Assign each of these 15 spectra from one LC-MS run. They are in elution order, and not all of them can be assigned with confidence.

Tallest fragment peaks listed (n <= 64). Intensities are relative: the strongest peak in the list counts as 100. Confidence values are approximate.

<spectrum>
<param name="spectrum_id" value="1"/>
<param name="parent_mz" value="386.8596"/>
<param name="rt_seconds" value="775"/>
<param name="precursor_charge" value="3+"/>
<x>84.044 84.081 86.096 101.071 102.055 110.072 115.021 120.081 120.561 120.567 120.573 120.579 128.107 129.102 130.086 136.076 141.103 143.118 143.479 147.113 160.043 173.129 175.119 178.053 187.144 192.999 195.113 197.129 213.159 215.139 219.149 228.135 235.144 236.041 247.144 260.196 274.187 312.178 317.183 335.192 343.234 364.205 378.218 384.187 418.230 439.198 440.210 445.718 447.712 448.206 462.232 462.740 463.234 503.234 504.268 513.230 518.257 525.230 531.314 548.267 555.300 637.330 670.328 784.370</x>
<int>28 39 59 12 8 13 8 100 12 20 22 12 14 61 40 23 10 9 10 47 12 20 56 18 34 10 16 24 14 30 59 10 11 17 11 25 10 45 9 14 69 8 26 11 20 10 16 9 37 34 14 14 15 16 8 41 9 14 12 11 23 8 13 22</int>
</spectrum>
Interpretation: unidentified
Neutral mass: 1157.557 Da

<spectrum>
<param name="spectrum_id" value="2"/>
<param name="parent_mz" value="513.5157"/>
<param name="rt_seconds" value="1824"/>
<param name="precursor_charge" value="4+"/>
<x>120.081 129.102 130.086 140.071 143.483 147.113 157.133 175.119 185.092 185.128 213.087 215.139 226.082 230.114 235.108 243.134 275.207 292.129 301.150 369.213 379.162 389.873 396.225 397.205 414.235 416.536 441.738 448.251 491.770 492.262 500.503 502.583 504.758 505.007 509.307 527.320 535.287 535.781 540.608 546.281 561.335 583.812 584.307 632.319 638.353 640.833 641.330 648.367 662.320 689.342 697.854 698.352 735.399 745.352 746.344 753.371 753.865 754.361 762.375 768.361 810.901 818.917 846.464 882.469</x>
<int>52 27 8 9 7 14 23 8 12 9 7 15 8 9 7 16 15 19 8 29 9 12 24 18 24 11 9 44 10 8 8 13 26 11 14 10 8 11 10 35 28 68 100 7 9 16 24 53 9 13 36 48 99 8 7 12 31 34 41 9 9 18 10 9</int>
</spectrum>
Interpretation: QTAIIENNPSHLEQAEKK with an M+1 precursor
Certainty: 0.50
Not ruled out: QTAIIEN(deam)NPSHLEQAEKK, 0.15; QTAIIENNPSHLEQ(deam)AEKK, 0.10; QTAIIENN(deam)PSHLEQAEKK, 0.10
Protein's organism: Caenorhabditis elegans
Neutral mass: 2050.034 Da (M+1 peak)
Fragment annotation for the first candidate:
129.102	y1-H2O
130.086	y1-NH3
147.113	y1
213.087	b2-NH3
230.114	b2
275.207	y2
301.150	b3
396.225	b4-H2O
397.205	b4-NH3
414.235	b4
491.770	y8²⁺
509.307	b5-H2O
527.320	b5
535.287	y9²⁺
546.281	y14³⁺
583.812	y10²⁺
632.319	y11-NH3²⁺
638.353	b6-H2O
640.833	y11²⁺
641.330	y11²⁺+i
689.342	y12-NH3²⁺
697.854	y12²⁺
698.352	y12²⁺+i
753.371	b7-NH3
753.865	y13-NH3²⁺
754.361	y13-NH3²⁺+i
762.375	y13²⁺
818.917	y14²⁺

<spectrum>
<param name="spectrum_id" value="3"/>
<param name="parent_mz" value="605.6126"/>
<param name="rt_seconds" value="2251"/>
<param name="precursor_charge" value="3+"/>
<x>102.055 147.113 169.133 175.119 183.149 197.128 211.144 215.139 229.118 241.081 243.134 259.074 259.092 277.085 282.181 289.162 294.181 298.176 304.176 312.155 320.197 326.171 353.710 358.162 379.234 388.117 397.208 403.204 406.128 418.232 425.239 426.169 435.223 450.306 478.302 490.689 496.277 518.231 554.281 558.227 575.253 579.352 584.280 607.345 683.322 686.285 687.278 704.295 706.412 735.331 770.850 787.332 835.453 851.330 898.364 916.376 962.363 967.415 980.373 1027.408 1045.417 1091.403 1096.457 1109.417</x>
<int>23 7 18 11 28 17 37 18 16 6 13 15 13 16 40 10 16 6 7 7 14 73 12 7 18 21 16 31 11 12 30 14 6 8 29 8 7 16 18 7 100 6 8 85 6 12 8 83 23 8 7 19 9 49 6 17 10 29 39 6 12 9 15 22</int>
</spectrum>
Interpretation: (+26)-LAAPVEVEEM(ox)EGDNNR
Certainty: 0.85
Modified residues: an acetaldehyde adduct on the N-terminus and oxidation on M10
Error: +0.4 ppm
Protein's organism: Caenorhabditis elegans
Neutral mass: 1813.816 Da
Fragment annotation:
102.055	immonium E
169.133	internal-PV-CO
175.119	y1
183.149	a2
197.128	internal-PV
211.144	b2
229.118	internal-VE
241.081	internal-EE-H2O
259.074	internal-EM(ox)-H2O
259.092	internal-EE
277.085	internal-EM(ox)
282.181	b3
289.162	y2
326.171	internal-PVE
358.162	internal-EVE
379.234	b4
388.117	internal-EEM(ox)-H2O
397.208	internal-APVE
403.204	y3
406.128	internal-EEM(ox)
425.239	internal-PVEV
426.169	y7²⁺
450.306	a5
478.302	b5
490.689	y8²⁺
518.231	y4
554.281	internal-PVEVE
558.227	y5-NH3
575.253	y5
579.352	a6
584.280	precursor-CH4SO³⁺
607.345	b6
683.322	internal-PVEVEE
686.285	y6-H2O
704.295	y6
706.412	b7
787.332	y7-CH4SO
835.453	b8
851.330	y7
916.376	y8-CH4SO
962.363	y8-H2O
980.373	y8
1045.417	y9-CH4SO
1091.403	y9-H2O
1109.417	y9

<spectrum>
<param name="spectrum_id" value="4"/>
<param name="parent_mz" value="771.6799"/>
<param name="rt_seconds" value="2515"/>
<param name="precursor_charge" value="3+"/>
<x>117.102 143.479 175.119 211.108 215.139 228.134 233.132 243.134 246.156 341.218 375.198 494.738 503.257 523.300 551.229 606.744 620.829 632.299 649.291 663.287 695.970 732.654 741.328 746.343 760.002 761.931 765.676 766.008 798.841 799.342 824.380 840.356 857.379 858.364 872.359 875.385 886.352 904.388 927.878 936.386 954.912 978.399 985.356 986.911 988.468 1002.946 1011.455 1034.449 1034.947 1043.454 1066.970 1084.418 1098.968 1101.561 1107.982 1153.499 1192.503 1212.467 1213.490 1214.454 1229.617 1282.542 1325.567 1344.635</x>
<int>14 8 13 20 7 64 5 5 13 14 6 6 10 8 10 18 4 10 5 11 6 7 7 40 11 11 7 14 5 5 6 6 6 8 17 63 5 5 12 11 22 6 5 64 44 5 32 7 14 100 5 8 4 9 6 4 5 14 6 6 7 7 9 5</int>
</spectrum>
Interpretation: VQLTQM(ox)DDDQLLENEQEAR and a sodium ion in place of a proton (+21.982 Da), position not fixed by the fragments
Certainty: 0.90
Protein's organism: Caenorhabditis elegans
Neutral mass: 2312.018 Da
Fragment annotation:
175.119	y1
211.108	b2-NH3
215.139	internal-LT
228.134	b2
243.134	internal-LE
246.156	y2
341.218	b3
375.198	y3
494.738	y8²⁺
503.257	y4
632.299	y5
695.970	y17³⁺
741.328	y12²⁺
746.343	y6
765.676	precursor-H2O³⁺
766.008	precursor-NH3³⁺
798.841	y13²⁺
799.342	y13²⁺+i
840.356	y14-CH4SO²⁺
857.379	y7-H2O
858.364	y7-NH3
872.359	y14²⁺
875.385	y7
904.388	y15-CH4SO²⁺
927.878	y15-NH3²⁺
936.386	y15²⁺
954.912	y16-CH4SO²⁺
978.399	y16-NH3²⁺
986.911	y16²⁺
988.468	y8
1011.455	y17-CH4SO²⁺
1034.449	y17-H2O²⁺
1034.947	y17-NH3²⁺
1043.454	y17²⁺
1084.418	b9
1098.968	y18-NH3²⁺
1101.561	y9
1229.617	y10
1325.567	b11
1344.635	y11

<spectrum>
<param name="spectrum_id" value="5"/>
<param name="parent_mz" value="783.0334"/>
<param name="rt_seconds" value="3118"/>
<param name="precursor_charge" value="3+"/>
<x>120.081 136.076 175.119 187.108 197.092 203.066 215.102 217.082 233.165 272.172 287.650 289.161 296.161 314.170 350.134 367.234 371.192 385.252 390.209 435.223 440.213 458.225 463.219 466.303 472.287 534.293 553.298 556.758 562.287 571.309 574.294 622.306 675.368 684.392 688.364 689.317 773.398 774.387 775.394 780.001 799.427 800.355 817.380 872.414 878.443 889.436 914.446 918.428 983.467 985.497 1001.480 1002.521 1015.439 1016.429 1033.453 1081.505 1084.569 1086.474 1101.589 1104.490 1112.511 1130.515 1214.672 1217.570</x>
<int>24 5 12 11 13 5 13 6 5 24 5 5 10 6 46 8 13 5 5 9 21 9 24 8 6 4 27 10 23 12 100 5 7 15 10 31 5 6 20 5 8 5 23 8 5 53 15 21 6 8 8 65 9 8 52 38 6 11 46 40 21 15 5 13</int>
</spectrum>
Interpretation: (+26)-STVGSILDDSELADTQDPSTNR
Certainty: 0.75
Neutral mass: 2346.078 Da
Fragment annotation:
175.119	y1
187.108	a2
197.092	b2-H2O
203.066	internal-DS
215.102	b2
217.082	internal-SE
287.650	y5²⁺
289.161	y2
296.161	b3-H2O
314.170	b3
371.192	b4
390.209	y3
440.213	b5-H2O
458.225	b5
553.298	b6-H2O
571.309	b6
574.294	y5
684.392	b7
689.317	y6
800.355	y7-NH3
817.380	y7
914.446	b9
918.428	y8
983.467	b10-H2O
1001.480	b10
1015.439	y9-H2O
1016.429	y9-NH3
1033.453	y9
1086.474	y10-H2O
1104.490	y10
1112.511	b11-H2O
1130.515	b11
1217.570	y11

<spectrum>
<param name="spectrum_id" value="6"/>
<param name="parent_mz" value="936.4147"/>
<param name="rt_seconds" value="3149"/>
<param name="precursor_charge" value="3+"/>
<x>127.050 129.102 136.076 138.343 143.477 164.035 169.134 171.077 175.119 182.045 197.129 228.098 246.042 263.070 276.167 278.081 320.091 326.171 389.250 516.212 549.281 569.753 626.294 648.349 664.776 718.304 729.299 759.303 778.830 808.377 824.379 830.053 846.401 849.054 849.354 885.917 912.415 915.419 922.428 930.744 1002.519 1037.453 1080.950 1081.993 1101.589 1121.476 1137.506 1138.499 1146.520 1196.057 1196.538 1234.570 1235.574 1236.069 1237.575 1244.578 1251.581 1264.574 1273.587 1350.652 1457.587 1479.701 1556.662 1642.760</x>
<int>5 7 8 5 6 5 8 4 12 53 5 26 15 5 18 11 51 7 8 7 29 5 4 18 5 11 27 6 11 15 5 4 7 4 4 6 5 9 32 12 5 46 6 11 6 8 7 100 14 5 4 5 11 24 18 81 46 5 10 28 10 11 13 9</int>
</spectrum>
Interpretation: D(cam)M(ox)PVENYDKYEVLTDNC(cam)VC(cam)ITR
Certainty: 0.45
Not ruled out: (cam)-DM(ox)PVENYDKYEVLTDNC(cam)VC(cam)ITR, 0.40
Protein's organism: Caenorhabditis elegans
Neutral mass: 2806.222 Da
Fragment annotation for the first candidate:
136.076	immonium Y
169.134	internal-PV-CO
175.119	y1
197.129	internal-PV
276.167	y2
320.091	b2
326.171	internal-PVE
389.250	y3
516.212	b4
549.281	y4
569.753	y9²⁺
626.294	y10²⁺
648.349	y5
664.776	b10²⁺
718.304	internal-PVENYD
729.299	b11²⁺
759.303	b6
778.830	b12²⁺
808.377	y6
830.053	y20³⁺
922.428	y7
930.744	precursor-NH3³⁺
1037.453	y8
1081.993	y17²⁺
1121.476	y9-NH3
1137.506	y18-H2O²⁺
1138.499	y9
1146.520	y18²⁺
1196.057	y19²⁺
1235.574	y20-H2O²⁺
1236.069	y20-NH3²⁺
1244.578	y20²⁺
1251.581	y10
1350.652	y11
1457.587	b11
1479.701	y12
1556.662	b12
1642.760	y13

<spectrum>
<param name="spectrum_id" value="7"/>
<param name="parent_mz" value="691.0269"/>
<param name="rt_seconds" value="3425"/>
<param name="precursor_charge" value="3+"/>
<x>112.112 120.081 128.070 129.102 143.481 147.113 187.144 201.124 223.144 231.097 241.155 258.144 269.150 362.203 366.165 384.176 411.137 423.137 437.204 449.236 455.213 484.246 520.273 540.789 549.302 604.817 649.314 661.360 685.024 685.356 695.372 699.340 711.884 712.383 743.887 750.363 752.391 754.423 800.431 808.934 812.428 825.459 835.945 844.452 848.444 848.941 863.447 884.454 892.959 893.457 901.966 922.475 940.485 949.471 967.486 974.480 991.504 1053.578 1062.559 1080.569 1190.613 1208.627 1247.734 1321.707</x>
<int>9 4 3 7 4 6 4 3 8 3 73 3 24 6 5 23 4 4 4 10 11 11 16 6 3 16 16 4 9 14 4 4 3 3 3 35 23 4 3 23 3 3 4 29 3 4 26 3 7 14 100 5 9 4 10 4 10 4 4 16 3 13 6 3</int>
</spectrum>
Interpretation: (+26)-ELDALNRELQLTEASSQK
Certainty: 0.70
Neutral mass: 2070.059 Da
Fragment annotation:
128.070	a1
129.102	y1-H2O
147.113	y1
231.097	internal-TE
241.155	a2
258.144	y2-NH3
269.150	b2
362.203	y3
366.165	b3-H2O
384.176	b3
437.204	b4-H2O
449.236	y4
455.213	b4
484.246	b8²⁺
520.273	y5
540.789	b9²⁺
604.817	b10²⁺
649.314	y6
661.360	b11²⁺
685.024	precursor-H2O³⁺
685.356	precursor-NH3³⁺
695.372	y12²⁺
711.884	b12²⁺
712.383	b12²⁺+i
750.363	y7
752.391	y13²⁺
808.934	y14²⁺
835.945	y15-NH3²⁺
844.452	y15²⁺
863.447	y8
892.959	y16-H2O²⁺
893.457	y16-NH3²⁺
901.966	y16²⁺
949.471	b8-H2O
967.486	b8
974.480	y9-NH3
991.504	y9
1062.559	b9-H2O
1080.569	b9
1190.613	b10-H2O
1208.627	b10
1321.707	b11

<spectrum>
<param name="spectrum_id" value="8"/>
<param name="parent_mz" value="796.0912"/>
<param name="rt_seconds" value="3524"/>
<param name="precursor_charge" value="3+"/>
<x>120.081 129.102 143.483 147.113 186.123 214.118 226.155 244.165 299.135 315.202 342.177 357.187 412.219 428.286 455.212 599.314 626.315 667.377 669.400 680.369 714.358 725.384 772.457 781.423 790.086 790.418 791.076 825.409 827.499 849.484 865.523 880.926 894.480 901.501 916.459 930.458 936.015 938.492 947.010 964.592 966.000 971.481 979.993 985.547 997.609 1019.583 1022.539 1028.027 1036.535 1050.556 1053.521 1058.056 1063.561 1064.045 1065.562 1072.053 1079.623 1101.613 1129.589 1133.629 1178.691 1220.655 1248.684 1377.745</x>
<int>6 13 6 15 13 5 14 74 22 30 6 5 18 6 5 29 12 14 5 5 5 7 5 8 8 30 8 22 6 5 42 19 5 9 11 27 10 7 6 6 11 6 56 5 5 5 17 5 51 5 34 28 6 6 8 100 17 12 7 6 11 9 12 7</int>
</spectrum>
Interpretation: no reliable match
Neutral mass: 2385.252 Da

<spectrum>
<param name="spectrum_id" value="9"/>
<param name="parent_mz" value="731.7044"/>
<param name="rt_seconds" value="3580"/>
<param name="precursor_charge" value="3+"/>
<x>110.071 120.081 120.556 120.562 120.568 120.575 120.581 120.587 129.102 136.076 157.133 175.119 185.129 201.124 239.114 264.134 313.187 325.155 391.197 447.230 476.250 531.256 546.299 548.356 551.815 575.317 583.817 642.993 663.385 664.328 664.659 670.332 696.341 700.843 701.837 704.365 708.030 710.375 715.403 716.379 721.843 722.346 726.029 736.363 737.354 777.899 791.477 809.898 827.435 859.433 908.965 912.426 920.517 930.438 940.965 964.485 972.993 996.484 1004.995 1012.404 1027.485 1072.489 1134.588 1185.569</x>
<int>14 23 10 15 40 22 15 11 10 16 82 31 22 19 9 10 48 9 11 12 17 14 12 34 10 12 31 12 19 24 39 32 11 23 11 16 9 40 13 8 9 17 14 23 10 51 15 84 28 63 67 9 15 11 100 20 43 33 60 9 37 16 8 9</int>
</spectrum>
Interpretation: AIQYVFAPDVM(ox)EKDFLLR and a sodium ion in place of a proton (+21.982 Da), position not fixed by the fragments
Certainty: 0.90
Protein's organism: Caenorhabditis elegans
Neutral mass: 2192.091 Da
Fragment annotation:
120.081	immonium F
136.076	immonium Y
157.133	a2
175.119	y1
185.129	b2
313.187	b3
391.197	internal-QYV
476.250	b4
548.356	y4
551.815	y9-CH4SO²⁺
575.317	b5
583.817	y9²⁺
663.385	y5
670.332	y16³⁺
700.843	y11²⁺
704.365	y12-CH4SO²⁺
708.030	y17³⁺
710.375	precursor-CH4SO³⁺
726.029	precursor-NH3³⁺
736.363	y12²⁺
777.899	y13-CH4SO²⁺
791.477	y6
809.898	y13²⁺
827.435	y14-CH4SO²⁺
859.433	y14²⁺
908.965	y15-CH4SO²⁺
920.517	y7
940.965	y15²⁺
972.993	y16-CH4SO²⁺
996.484	y16-NH3²⁺
1004.995	y16²⁺
1027.485	b9

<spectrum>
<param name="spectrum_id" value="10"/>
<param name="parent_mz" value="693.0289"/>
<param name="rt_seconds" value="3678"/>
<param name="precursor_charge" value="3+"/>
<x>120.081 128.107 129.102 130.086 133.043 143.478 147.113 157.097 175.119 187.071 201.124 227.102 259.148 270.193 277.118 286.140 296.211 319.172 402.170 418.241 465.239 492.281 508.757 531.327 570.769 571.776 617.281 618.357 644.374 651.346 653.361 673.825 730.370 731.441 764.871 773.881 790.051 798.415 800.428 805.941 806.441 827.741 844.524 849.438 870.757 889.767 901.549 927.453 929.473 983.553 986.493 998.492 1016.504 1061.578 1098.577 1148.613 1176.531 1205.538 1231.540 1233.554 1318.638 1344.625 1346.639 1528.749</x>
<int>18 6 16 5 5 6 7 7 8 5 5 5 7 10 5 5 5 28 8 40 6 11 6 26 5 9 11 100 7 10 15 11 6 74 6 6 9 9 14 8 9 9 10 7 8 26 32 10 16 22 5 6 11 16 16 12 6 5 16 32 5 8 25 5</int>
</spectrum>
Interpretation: R(me2)IPEEFESC(cam)GLLSIVGSR
Certainty: 0.55
Neutral mass: 2076.065 Da
Fragment annotation:
120.081	immonium F
129.102	internal-VG-CO
133.043	immonium C(cam)
157.097	internal-VG
175.119	y1
201.124	internal-LS
227.102	internal-PE
277.118	internal-EF
319.172	y3
418.241	y4
465.239	b7²⁺
508.757	b8²⁺
531.327	y5
617.281	b10²⁺
618.357	y6
653.361	b5
673.825	b11²⁺
730.370	b12²⁺
731.441	y7
764.871	b13-H2O²⁺
773.881	b13²⁺
800.428	b6
844.524	y8
901.549	y9
929.473	b7
998.492	b8-H2O
1016.504	b8
1061.578	y10
1148.613	y11
1176.531	b9
1233.554	b10
1318.638	a11
1346.639	b11
1528.749	b13-H2O

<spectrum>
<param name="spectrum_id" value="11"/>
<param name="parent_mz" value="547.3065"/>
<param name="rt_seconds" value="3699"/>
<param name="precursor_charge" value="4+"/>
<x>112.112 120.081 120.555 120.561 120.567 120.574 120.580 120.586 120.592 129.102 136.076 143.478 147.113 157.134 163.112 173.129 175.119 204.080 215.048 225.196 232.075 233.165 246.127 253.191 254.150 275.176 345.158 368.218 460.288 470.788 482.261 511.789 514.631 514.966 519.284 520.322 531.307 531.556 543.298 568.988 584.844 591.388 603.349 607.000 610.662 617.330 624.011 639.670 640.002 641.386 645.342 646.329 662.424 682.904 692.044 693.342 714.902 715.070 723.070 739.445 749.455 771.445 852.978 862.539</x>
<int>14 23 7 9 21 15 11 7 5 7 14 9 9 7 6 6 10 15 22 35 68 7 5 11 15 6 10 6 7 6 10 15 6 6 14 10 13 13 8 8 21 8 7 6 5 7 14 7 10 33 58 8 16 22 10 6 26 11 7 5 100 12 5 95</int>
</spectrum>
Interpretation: (+26)-ILDNYLM(ox)LEVKDRPVIGR
Certainty: 0.80
Neutral mass: 2185.197 Da
Fragment annotation:
112.112	a1
136.076	immonium Y
175.119	y1
225.196	a2
253.191	b2
368.218	b3
470.788	y8²⁺
482.261	b4
514.631	y13³⁺
514.966	y13³⁺+i
520.322	y9²⁺
531.307	precursor-CH4SO⁴⁺
531.556	precursor-CH4SO⁴⁺+i
568.988	y14³⁺
584.844	y10²⁺
607.000	y15³⁺
641.386	y11²⁺
645.342	y16³⁺
682.904	y12-CH4SO²⁺
714.902	y12²⁺
739.445	y13-CH4SO²⁺
771.445	y13²⁺
852.978	y14²⁺

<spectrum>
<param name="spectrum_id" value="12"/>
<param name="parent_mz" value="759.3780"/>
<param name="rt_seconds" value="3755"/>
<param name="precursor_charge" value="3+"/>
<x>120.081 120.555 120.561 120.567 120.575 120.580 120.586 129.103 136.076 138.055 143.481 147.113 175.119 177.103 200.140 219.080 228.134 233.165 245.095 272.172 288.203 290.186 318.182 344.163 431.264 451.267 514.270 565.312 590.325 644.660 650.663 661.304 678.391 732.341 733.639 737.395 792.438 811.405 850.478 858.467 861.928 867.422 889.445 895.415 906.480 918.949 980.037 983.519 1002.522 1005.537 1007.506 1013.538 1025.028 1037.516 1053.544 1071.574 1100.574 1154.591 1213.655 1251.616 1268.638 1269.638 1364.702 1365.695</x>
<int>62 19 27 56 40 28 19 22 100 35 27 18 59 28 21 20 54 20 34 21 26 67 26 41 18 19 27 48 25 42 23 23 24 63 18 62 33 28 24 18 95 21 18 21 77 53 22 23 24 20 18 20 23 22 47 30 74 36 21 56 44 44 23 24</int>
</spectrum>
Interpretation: (ac)-AMVIGM(ox)AYLNTFNNLNYLR
Certainty: 0.85
Modified residues: acetylation on the N-terminus and oxidation on M6
Error: -0.3 ppm
Protein's organism: Caenorhabditis elegans
Neutral mass: 2275.112 Da
Fragment annotation:
120.081	immonium F
136.076	immonium Y
175.119	y1
200.140	internal-LN-CO
219.080	internal-M(ox)A
228.134	internal-LN
245.095	b2
288.203	y2
344.163	b3
451.267	y3
514.270	b5
565.312	y4
661.304	b6
678.391	y5
732.341	b7
792.438	y6
889.445	y7-NH3
906.480	y7
1007.506	y17-H2O²⁺
1053.544	y8
1154.591	y9
1251.616	y10-NH3
1268.638	y10
1269.638	y10+i
1364.702	y11-NH3
1365.695	y11-NH3+i

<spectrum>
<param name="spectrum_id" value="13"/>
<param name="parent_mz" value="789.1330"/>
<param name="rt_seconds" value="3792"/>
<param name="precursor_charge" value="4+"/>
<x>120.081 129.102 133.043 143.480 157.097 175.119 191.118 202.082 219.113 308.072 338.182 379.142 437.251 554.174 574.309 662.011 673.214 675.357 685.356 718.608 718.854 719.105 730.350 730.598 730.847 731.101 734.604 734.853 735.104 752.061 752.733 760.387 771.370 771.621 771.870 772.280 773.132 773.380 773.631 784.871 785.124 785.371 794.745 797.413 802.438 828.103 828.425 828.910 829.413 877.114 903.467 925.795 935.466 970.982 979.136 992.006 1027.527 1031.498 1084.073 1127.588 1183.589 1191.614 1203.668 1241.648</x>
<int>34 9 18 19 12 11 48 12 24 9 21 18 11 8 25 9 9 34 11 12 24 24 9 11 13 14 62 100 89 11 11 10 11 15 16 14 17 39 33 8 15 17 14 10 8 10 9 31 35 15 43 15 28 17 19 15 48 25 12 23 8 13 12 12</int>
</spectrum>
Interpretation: AFC(cam)MM(diox)VQSLAINVHDLM(ox)LQDITHVYR
Certainty: 0.55
Not ruled out: AFC(cam)M(diox)MVQSLAINVHDLM(ox)LQDITHVYR, 0.35
Protein's organism: Caenorhabditis elegans
Neutral mass: 3152.503 Da
Fragment annotation for the first candidate:
120.081	immonium F
133.043	immonium C(cam)
175.119	y1
191.118	a2
219.113	b2
338.182	y2
379.142	b3
437.251	y3
554.174	internal-C(cam)MM(diox)V
574.309	y4
673.214	b5
675.357	y5
685.356	y17³⁺
734.604	y24⁴⁺
734.853	y24⁴⁺+i
735.104	y24⁴⁺+2i
752.061	y19³⁺
760.387	y12²⁺
771.370	y25⁴⁺
771.621	y25⁴⁺+i
771.870	y25⁴⁺+2i
772.280	b6
773.132	precursor-CH4SO⁴⁺
773.380	precursor-CH4SO⁴⁺+i
773.631	precursor-CH4SO⁴⁺+2i
784.871	precursor-NH3⁴⁺
785.124	precursor-NH3⁴⁺+i
785.371	precursor-NH3⁴⁺+2i
794.745	y20³⁺
828.910	y13²⁺
829.413	y13²⁺+i
903.467	y7
925.795	y23³⁺
935.466	y15²⁺
979.136	y24³⁺
992.006	y16²⁺
1027.527	y17²⁺
1084.073	y18²⁺
1127.588	y19²⁺
1191.614	y20²⁺

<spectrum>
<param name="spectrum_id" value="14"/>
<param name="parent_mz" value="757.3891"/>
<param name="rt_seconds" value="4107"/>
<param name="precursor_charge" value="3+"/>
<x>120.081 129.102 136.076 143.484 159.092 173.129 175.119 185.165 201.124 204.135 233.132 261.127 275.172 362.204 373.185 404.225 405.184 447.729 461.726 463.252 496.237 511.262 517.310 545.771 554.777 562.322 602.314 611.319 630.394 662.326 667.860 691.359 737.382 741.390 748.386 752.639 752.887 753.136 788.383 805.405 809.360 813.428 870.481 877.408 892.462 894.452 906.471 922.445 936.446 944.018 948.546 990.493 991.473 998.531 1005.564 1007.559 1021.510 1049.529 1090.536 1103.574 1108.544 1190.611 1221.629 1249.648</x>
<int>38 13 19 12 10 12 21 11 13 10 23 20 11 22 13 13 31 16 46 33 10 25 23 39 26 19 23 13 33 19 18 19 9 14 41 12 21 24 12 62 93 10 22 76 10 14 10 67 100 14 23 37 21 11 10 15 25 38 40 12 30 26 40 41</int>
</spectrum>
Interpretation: no confident match
Neutral mass: 2269.145 Da

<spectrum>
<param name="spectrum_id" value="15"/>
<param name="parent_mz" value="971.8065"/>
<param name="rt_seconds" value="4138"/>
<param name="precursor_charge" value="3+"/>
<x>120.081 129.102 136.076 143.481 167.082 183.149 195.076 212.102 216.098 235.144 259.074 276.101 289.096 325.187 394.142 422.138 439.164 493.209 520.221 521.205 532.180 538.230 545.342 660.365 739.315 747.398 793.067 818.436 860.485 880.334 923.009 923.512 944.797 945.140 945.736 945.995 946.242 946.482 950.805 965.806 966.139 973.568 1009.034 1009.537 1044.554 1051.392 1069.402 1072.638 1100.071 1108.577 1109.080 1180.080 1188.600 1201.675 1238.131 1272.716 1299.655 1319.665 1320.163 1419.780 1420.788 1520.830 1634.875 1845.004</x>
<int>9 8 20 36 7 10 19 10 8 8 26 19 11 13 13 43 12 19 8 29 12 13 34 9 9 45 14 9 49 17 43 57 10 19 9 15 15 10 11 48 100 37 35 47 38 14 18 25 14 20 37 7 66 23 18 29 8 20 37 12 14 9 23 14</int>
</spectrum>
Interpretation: QM(ox)YVC(cam)QAD(cam)PINTFAEVLISDLREK
Certainty: 0.90
Modified residues: oxidation on M2, carbamidomethylation on C5 and carbamidomethylation on D8
Error: -2.5 ppm
Protein's organism: Caenorhabditis elegans
Neutral mass: 2912.398 Da
Fragment annotation:
120.081	immonium F
129.102	y1-H2O
136.076	immonium Y
212.102	b2-CH4SO
216.098	internal-NT
259.074	b2-NH3
276.101	b2
289.096	internal-C(cam)Q
325.187	internal-PIN
422.138	b3-NH3
439.164	b3
520.221	b4-H2O
521.205	b4-NH3
532.180	internal-C(cam)QAD(cam)
538.230	b4
545.342	y4
660.365	y5
747.398	y6
860.485	y7
880.334	b7-NH3
923.009	y16²⁺
923.512	y16²⁺+i
965.806	precursor-H2O³⁺
966.139	precursor-NH3³⁺
973.568	y8
1009.034	y17²⁺
1009.537	y17²⁺+i
1044.554	y18²⁺
1051.392	b8-H2O
1069.402	b8
1072.638	y9
1100.071	y19-NH3²⁺
1108.577	y19²⁺
1109.080	y19²⁺+i
1180.080	y20-NH3²⁺
1188.600	y20²⁺
1201.675	y10
1238.131	y21²⁺
1272.716	y11
1319.665	y22²⁺
1320.163	y22²⁺+i
1419.780	y12
1420.788	y12+i
1520.830	y13
1634.875	y14
1845.004	y16

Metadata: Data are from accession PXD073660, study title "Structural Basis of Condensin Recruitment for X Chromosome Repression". This sample is of Caenorhabditis elegans origin. Sample conditions: treatment: BS3 cross-linking; dose: 0.5 mM BS3; extract: in-gel trypsin digest of cross-linked bands. The protein sample was treated with trypsin for digestion. The data come from Orbitrap Ascend.